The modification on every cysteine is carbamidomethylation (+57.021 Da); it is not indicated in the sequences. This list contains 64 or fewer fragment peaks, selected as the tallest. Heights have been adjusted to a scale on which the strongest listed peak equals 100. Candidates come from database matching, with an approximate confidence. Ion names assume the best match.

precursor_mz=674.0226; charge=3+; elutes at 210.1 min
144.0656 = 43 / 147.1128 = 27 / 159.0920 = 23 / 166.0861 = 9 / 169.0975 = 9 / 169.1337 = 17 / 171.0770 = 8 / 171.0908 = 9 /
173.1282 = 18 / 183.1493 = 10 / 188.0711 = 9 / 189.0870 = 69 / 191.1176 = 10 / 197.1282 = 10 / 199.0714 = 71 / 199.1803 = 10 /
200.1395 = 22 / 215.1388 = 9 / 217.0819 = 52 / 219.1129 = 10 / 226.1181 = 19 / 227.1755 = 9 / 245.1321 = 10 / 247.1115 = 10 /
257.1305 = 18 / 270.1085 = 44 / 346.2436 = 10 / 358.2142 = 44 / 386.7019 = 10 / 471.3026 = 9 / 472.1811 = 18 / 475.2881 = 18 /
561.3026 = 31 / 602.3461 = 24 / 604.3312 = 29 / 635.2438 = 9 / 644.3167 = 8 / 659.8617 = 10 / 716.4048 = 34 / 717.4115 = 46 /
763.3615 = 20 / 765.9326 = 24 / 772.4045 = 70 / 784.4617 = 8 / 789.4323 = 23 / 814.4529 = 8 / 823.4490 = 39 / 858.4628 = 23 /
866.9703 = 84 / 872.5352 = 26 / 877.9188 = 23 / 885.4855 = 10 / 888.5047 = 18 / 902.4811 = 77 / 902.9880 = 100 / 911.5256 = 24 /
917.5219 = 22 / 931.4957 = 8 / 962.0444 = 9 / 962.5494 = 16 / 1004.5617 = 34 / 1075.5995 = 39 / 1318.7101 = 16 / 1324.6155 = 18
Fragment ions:
| m/z | ion |
|---|---|
| 147.1128 | y1 |
| 346.2436 | y3 |
| 475.2881 | y4 |
| 604.3312 | y5 |
| 717.4115 | y6 |
| 917.5219 | y8 |
| 1004.5617 | y9 |
| 1075.5995 | y10 |
| 602.3461 | y11++ |
| 1318.7101 | y12 |
| 659.8617 | y12++ |
| 716.4048 | y13++ |
| 765.9326 | y14++ |
| 823.4490 | y15++ |
| 866.9703 | y16++ |
| 902.4811 | y17++ |
| 217.0819 | b2 |
| 814.4529 | y15-H2O++ |
| 858.4628 | y16-NH3++ |
| 199.0714 | b2-H2O |
| 270.1085 | b3-H2O |
| 189.0870 | a2 |
| 199.1803 | LI-CO internal |
| 200.1395 | KA internal |
| 227.1755 | LI internal |
| 902.9880 | y17++ isotope |
ID: DTASDVLDKASSLIEEAKK (0.99)
Mods: none; Bond coverage: 15 of 18; Protein: Talin-1 (TLN1, Q9Y490); Position in protein: 1153-1171; Protein's organism: Homo sapiens; Neutral mass: 2019.046 Da; Stretches of unproven order: D1-T2, S12-L13, A17-K18

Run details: In terms of species, the sample is from Homo sapiens. Experimental condition: material: peripheral blood mononuclear cell nuclear extract; treatment: none (nuclear proteome); extract: nuclear extract, FASP digest; method: label-free, UPS2 spike-in. The technique used to fragment the peptides was HCD.